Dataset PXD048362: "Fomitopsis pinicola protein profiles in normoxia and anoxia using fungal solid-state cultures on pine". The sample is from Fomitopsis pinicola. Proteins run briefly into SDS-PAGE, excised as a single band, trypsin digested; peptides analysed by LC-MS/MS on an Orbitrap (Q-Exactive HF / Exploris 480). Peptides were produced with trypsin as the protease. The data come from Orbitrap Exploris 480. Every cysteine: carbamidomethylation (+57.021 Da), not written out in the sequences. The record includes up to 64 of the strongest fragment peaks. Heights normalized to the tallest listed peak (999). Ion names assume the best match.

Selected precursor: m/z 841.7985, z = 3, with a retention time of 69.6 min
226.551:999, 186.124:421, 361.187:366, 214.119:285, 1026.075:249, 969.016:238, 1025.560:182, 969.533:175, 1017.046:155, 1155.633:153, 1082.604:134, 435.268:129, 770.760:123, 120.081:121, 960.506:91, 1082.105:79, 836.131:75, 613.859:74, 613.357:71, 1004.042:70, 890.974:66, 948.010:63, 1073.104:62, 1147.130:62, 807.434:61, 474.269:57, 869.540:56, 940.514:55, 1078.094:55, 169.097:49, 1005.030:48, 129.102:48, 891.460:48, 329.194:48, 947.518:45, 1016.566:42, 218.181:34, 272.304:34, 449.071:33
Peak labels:
329.194: y3+
869.540: y8+
435.268: y8++
613.357: y11++
940.514: y17++
969.016: y18++
1025.560: y19++
1082.105: y20++
1155.633: y21++
770.760: y21+++
214.119: b2+
361.187: b3+
474.269: b4+
960.506: y18-NH3++
1016.566: y19-H2O++
1017.046: y19-NH3++
1073.104: y20-H2O++
1147.130: y21-NH3++
186.124: a2+
836.131: precursor-NH3+++
120.081: immonium F
613.859: y11++ 13C
1082.604: y20++ 13C
Possible peptides:
- NVFIIGATNRPDQIDSALLRPGR, probable, 90%
Modified residues: none; Chemical formula: C110H183N35O33; Theoretical neutral mass: 2522.3718 Da; Matched intensity: 60%; Backbone bonds with an ion: 8 of 22; Order taken from the database: N1-V2, A7-D12, Q13-D15, S16-R20, P21-R23